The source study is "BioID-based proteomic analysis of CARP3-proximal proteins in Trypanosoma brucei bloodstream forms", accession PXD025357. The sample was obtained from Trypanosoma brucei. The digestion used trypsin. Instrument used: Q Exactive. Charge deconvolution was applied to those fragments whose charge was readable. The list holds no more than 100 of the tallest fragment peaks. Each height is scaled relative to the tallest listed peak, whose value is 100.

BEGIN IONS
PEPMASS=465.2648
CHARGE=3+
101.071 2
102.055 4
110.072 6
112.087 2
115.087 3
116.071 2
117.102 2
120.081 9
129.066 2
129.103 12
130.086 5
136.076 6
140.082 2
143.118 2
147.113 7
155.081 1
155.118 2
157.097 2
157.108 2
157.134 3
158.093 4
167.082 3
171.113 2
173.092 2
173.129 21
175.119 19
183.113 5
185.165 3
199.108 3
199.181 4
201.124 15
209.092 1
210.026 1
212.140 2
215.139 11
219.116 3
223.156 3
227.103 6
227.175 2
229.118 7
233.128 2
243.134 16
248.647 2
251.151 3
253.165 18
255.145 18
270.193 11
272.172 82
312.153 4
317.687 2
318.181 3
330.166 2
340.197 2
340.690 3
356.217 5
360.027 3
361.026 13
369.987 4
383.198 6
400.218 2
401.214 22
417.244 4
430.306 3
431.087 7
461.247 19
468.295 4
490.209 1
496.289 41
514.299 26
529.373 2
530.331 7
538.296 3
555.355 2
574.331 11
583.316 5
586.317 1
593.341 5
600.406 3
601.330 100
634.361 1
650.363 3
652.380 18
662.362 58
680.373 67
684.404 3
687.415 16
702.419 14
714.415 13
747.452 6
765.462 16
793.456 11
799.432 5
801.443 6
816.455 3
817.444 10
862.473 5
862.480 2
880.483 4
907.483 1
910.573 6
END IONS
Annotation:
ion	m/z
y1 +K	147.11
y4 +FWI	593.34
y5 +S	680.37
y5^2+	340.69
b5	586.32
b6 +K	714.42
b7 +S	801.44
y1-H2O	129.10
y1-NH3	130.09
y5-H2O	662.36
a1	101.07
imm(E)	102.06
imm(F)	120.08
Candidate: QLKESKSFWIK
ID confidence: likely